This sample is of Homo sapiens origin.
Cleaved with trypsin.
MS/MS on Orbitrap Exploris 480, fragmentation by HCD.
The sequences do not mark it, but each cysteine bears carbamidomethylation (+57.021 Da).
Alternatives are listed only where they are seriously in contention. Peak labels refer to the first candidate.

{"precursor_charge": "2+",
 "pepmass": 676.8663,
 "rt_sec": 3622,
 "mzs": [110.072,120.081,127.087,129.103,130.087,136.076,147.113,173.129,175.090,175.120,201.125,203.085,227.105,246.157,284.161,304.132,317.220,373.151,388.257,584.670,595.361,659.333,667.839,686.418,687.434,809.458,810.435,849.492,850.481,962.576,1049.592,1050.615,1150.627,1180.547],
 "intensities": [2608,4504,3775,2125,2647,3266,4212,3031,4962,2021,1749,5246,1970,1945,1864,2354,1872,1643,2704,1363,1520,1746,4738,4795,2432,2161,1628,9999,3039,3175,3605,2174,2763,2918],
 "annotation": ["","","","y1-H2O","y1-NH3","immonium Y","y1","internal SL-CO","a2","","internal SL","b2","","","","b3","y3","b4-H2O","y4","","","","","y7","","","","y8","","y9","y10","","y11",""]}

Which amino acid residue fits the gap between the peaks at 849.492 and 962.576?
The spacing of 113.084 matches leucine or isoleucine (L/I), whose residue mass is 113.084.

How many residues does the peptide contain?
The peptide has 13 residues.

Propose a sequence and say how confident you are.
#1 AMTSLYGQLAGLK, 99%

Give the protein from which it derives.
Cytosolic phospholipase A2 beta (PLA2G4B, P0C869), residues 308 to 320.

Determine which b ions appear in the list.
b2 and b3.

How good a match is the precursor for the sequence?
Using the theoretical m/z of 676.8658, one obtains an error of +0.8 ppm.

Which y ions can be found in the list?
y1, y3, y4, y7, y8, y9, y10 and y11.